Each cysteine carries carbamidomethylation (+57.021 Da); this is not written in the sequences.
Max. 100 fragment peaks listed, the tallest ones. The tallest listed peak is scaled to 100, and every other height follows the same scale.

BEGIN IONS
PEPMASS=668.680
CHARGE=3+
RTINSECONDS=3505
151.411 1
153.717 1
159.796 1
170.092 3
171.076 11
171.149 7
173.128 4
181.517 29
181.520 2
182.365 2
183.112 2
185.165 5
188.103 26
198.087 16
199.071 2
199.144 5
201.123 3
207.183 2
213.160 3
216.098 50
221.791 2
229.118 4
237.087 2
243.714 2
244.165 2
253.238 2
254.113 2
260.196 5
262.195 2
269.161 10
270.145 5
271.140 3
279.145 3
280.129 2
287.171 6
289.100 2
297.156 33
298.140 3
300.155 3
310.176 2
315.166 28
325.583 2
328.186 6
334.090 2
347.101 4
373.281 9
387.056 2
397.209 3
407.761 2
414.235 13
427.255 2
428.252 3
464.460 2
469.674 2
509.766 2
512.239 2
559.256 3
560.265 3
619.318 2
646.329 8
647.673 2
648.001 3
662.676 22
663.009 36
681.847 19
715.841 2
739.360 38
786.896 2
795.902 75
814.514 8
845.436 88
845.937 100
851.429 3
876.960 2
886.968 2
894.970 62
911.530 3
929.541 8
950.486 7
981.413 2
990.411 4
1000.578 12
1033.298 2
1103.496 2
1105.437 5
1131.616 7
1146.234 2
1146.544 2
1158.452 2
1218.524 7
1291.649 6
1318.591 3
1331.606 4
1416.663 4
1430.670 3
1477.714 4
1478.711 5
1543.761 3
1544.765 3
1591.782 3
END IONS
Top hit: NTVVLDACMADGRLDLLK
P(correct): 0.99
Monoisotopic mass: 2003.0180 Da; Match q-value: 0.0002; Precursor neutral mass: 2003.018 Da; Residues whose order the peaks leave open: N1-T2, G12-D15, L17-K18
Identified fragments: 171.149 = internal VV-CO, 173.128 = internal TV-CO, 183.112 = internal TV-H2O, 185.165 = internal VL-CO, 188.103 = a2, 198.087 = b2-H2O, 199.071 = b2-NH3, 199.144 = internal VV, 201.123 = internal TV, 213.160 = internal VL, 216.098 = b2, 229.118 = internal LD, 260.196 = y2, 287.171 = a3, 297.156 = b3-H2O, 298.140 = b3-NH3, 300.155 = internal LDA, 315.166 = b3, 328.186 = internal VLD, 347.101 = internal DAC, 373.281 = y3, 397.209 = b4-NH3, 407.761 = y7 2+, 414.235 = b4, 427.255 = internal VVLD, 646.329 = y11 2+, 662.676 = precursor-H2O 3+, 663.009 = precursor-NH3 3+, 681.847 = y12 2+, 739.360 = y13 2+, 786.896 = y14-H2O 2+, 795.902 = y14 2+, 814.514 = y7, 845.436 = y15 2+, 845.937 = y15 2+ 13C, 894.970 = y16 2+, 911.530 = y8-H2O, 929.541 = y8, 1000.578 = y9, 1131.616 = y10, 1291.649 = y11, 1477.714 = y13, 1478.711 = y13 13C

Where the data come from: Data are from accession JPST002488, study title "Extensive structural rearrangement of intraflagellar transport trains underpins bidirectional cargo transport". Source organism: Chlamydomonas reinhardtii. Conditions of this sample: strain: CC-4422 (dhc1b-3, mt+); genotype: dhc1b-3 temperature-sensitive dynein-2 heavy chain mutant; material: cilia; treatment: 34 °C for 10 hours, in situ DSSO cross-linking; medium: Tris-acetate-phosphate (TAP); extract: DSSO cross-linked peptides, size exclusion chromatography fraction; fraction: SEC C4. The digesting enzyme was trypsin. What were the spectra measured on? Orbitrap Eclipse.